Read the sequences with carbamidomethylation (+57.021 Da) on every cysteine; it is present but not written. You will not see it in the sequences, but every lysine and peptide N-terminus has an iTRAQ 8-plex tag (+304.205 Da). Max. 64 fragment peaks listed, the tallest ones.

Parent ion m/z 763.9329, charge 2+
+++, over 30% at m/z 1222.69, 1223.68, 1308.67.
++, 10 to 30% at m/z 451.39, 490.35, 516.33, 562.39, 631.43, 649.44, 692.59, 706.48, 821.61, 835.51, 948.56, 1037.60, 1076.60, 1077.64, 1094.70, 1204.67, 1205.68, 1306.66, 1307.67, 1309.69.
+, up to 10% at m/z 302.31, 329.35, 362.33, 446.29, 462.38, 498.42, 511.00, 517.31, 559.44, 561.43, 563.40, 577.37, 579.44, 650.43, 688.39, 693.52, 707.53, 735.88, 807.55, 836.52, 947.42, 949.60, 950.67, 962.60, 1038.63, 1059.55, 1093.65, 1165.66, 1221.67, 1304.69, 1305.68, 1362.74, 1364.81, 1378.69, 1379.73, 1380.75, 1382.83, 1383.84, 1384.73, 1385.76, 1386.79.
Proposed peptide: GQSEEIQK (0.99)
PTMs: only the fixed ones | Elemental formula: C51[13C]14H111N17[15N]2O22 | Calculated mass: 1525.8561 Da | Mass error: -3.2 ppm | Intensity explained: 39% | Backbone bonds with an ion: 7 of 7 | Observed mass: 1525.851 Da
Marked peaks: 362.33 is b1, 451.39 is y1, 462.38 is a2, 490.35 is b2, 559.44 is b3-H2O, 561.43 is y2-H2O, 562.39 is y2-NH3, 577.37 is b3, 579.44 is y2, 688.39 is b4-H2O, 692.59 is y3, 693.52 is y3 isotope, 706.48 is b4, 707.53 is b4 isotope, 807.55 is a5, 821.61 is y4, 835.51 is b5, 836.52 is b5 isotope, 948.56 is b6, 949.60 is b6 isotope, 1037.60 is y6, 1038.63 is y6 isotope, 1059.55 is b7-NH3, 1076.60 is b7, 1077.64 is b7 isotope, 1165.66 is y7

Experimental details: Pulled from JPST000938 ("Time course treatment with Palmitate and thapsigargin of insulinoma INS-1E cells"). The origin of the sample is Rattus rattus. Sample conditions: material: INS-1E insulinoma cells; strain: INS-1E. Protease for the digest: trypsin. Setup: LTQ Orbitrap Velos, CID. Low-resolution MS/MS; allow 0.5 m/z on fragment masses.